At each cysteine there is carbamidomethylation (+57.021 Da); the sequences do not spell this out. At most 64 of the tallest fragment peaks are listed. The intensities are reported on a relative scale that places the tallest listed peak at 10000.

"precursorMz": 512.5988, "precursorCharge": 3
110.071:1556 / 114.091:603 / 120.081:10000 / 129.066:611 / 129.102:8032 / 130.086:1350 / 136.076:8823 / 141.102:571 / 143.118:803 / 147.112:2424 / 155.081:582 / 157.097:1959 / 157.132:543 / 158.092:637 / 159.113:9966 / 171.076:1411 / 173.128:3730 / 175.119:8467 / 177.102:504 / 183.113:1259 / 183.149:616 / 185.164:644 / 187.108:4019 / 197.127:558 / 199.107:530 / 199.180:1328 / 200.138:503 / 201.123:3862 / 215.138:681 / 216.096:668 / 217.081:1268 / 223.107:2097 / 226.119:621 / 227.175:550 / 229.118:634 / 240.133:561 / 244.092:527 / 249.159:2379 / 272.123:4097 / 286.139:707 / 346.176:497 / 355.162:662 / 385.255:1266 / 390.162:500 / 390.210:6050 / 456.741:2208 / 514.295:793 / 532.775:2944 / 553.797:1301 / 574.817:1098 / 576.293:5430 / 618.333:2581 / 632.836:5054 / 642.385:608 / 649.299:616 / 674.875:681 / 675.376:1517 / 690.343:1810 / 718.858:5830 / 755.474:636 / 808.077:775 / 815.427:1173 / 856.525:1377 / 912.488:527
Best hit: VGDLSGLDIGYRDR
Certainty: 99%
Chemical formula: C65H106N20O23 | Calculated monoisotopic mass: 1534.7740 Da | Matched intensity: 51% | Measured neutral mass: 1534.775 Da | Order not fixed by the main ion series: G6-D8, I9-D13
Explained peaks:
- a2, 129.102
- Imm-Y, 136.076
- b2, 157.097
- y1-17, 158.092
- internal LS-28, 173.128
- y1, 175.119
- internal LS-18, 183.113
- internal LS, 201.123
- internal DL, 229.118
- b3, 272.123
- internal GDL, 286.139
- y6(2+), 390.210
- y9(2+), 532.775
- y10(2+), 576.293
- y11(2+), 632.836
- y5-17, 649.299
- y12(2+), 690.343
- y13(2+), 718.858

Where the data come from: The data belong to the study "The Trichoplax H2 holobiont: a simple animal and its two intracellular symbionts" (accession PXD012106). Sample: Trichoplax sp. H2. Sample conditions: material: whole animals. The digestion used trypsin. Acquisition: HCD on Q Exactive.